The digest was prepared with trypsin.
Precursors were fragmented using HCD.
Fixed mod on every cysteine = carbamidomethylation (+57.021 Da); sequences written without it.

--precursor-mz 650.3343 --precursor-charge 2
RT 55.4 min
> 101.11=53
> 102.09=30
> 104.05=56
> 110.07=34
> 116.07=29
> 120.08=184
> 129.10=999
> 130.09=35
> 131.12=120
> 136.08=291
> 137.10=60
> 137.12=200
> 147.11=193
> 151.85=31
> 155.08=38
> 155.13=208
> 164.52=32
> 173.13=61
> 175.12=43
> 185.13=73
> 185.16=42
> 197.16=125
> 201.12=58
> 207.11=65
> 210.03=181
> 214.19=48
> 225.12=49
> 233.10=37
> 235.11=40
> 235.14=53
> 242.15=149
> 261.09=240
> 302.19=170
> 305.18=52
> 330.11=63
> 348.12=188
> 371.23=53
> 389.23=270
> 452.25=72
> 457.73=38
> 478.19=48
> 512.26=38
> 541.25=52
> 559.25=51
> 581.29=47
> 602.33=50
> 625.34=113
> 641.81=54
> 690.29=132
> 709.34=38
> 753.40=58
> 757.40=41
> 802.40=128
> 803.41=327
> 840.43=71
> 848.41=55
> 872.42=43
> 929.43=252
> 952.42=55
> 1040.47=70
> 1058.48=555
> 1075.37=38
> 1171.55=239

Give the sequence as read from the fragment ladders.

The 2+ precursor ion, m/z 650.3343, has neutral mass 1298.654 Da.

Take water plus a proton (19.018) as the start and read the y series from the C-terminus:
y1 147.11: +128.09 = K
y3 305.18: +158.07 = a gap, perhaps A + S, or G + T
y4 452.25: +147.07 = F
y5 581.29: +129.04 = E
y6 709.34: +128.05 = Q
y8 929.43: +220.09 = a gap, perhaps G + Y
y9 1058.48: +129.05 = E
y10 1171.55: +113.07 = L/I
Remainder from the last y ion to MH+: 128.11 = K

The b-ion series, read from the N-terminus, with a start of 1.007 (one proton):
b? 371.23: +370.22 = an unread stretch
b? 848.41: +477.18 = an unread stretch

What the steps support is KLE[220.09]QEF[158.07]K; they leave the rest open. L = Leu or Ile.

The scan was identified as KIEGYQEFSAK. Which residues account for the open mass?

GY weighs 220.085, for the gap of 220.09.
SA weighs 158.069, for the gap of 158.07.
Its calculated mass is 1298.651 Da, and the precursor gives 1298.654.

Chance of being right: 99%
Labelled peaks: 101.11 = a1+; 120.08 = immonium F; 129.10 = y1-H2O+; 130.09 = y1-NH3+; 136.08 = immonium Y; 147.11 = y1+; 201.12 = y2-NH3+; 214.19 = a2+; 305.18 = y3+; 371.23 = b3+; 452.25 = y4+; 478.19 = int EGYQ; 581.29 = y5+; 641.81 = precursor-NH3++; 709.34 = y6+; 848.41 = b7+; 872.42 = y7+; 929.43 = y8+; 1040.47 = y9-H2O+; 1058.48 = y9+; 1171.55 = y10+